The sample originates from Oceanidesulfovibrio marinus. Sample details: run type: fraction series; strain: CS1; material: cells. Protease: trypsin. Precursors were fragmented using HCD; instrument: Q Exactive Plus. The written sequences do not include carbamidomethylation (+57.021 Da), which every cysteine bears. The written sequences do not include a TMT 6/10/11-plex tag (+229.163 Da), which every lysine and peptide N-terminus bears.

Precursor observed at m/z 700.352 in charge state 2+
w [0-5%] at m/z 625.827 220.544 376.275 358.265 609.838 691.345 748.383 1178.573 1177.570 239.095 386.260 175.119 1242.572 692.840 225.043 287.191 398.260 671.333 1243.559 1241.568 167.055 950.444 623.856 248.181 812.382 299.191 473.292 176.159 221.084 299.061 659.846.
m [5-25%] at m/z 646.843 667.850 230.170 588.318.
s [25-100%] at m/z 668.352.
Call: GVSDM[+15.9949]CEK (probable)
Modified residues: oxidation on M5
Calculated monoisotopic mass: 1398.6889 Da
Intensity explained: 68%
Backbone bonds with an ion: 5 of 7
Observed mass: 1398.689 Da
Labelled peaks:
* 230.170 = intact tag
* 287.191 = b1
* 358.265 = a2
* 376.275 = y1
* 386.260 = b2
* 473.292 = b3
* 588.318 = b4
* 668.352 = prec-CH4SO++
* 691.345 = prec-H2O++
* 748.383 = y4-CH4SO
* 812.382 = y4
* 950.444 = y6-CH4SO